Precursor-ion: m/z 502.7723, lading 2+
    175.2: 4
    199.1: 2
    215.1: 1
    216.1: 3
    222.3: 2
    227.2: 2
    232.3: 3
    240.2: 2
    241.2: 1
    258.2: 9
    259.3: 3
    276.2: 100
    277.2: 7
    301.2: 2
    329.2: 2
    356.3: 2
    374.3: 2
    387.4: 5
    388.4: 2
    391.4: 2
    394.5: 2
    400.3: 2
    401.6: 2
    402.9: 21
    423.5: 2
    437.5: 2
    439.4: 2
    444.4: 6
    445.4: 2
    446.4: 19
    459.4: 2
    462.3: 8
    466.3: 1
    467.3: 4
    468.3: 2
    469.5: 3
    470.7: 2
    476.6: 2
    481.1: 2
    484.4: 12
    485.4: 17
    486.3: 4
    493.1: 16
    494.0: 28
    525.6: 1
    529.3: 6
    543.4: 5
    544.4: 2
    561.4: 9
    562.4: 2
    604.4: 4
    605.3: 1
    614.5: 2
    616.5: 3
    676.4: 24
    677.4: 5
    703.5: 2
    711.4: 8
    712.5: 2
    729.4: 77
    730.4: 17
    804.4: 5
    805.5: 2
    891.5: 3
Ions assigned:
mz,ion
276.2,y2
729.4,b7
494.0,precursor-H2O^2
676.4,y6
402.9,y7^2
446.4,y8^2
730.4,b7 iso1
258.2,y2-H2O
561.4,y5
462.3,y4
711.4,b7-H2O
804.4,y7
677.4,y6 iso1
175.2,y1
891.5,y8
329.2,b3
805.5,y7 iso1
562.4,y5 iso1
Potential peptides:
* ISKDVADTR (confidence 99%)
Theoretical neutral mass: 1003.5298 Da
Precursor mass error: +0.2 ppm
Matched intensity: 69%
Measured neutral mass: 1003.530 Da

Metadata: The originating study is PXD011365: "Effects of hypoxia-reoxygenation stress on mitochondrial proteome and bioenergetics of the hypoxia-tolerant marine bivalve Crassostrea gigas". The sample was sourced from Magallana gigas. Experimental condition: material: gill mitochondria. The peptides result from digestion with trypsin. Acquired with CID fragmentation. MS2 resolution: low (0.5 m/z tolerance).